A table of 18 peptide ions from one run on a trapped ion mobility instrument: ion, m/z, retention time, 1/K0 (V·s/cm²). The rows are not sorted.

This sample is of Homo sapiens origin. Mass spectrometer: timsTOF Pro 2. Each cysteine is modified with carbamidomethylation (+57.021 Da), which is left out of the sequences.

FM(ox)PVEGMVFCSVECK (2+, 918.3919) RT 76.2 min; 1/K0 = 1.126
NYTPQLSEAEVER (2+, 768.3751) RT 54.5 min; 1/K0 = 1.034
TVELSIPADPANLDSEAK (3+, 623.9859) RT 75.7 min; 1/K0 = 0.871
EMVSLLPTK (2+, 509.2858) RT 63.1 min; 1/K0 = 0.870
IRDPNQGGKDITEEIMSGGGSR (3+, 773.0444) RT 55.1 min; 1/K0 = 0.946
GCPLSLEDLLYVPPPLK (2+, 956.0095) RT 101.8 min; 1/K0 = 1.171
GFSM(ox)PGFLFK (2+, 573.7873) RT 73.7 min; 1/K0 = 0.913
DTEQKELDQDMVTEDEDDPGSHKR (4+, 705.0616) RT 42.2 min; 1/K0 = 0.909
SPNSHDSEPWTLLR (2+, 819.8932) RT 62.0 min; 1/K0 = 1.078
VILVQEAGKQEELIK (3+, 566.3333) RT 59.4 min; 1/K0 = 0.923
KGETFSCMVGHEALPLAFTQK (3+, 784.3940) RT 73.0 min; 1/K0 = 1.005
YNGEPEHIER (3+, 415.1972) RT 28.4 min; 1/K0 = 0.778
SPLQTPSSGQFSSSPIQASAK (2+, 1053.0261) RT 60.3 min; 1/K0 = 1.216
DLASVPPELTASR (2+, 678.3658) RT 65.8 min; 1/K0 = 0.984
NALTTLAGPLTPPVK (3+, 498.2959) RT 78.0 min; 1/K0 = 0.839
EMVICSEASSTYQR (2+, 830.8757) RT 51.7 min; 1/K0 = 1.069
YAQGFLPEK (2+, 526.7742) RT 51.1 min; 1/K0 = 0.885
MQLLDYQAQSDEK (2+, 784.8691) RT 58.7 min; 1/K0 = 1.081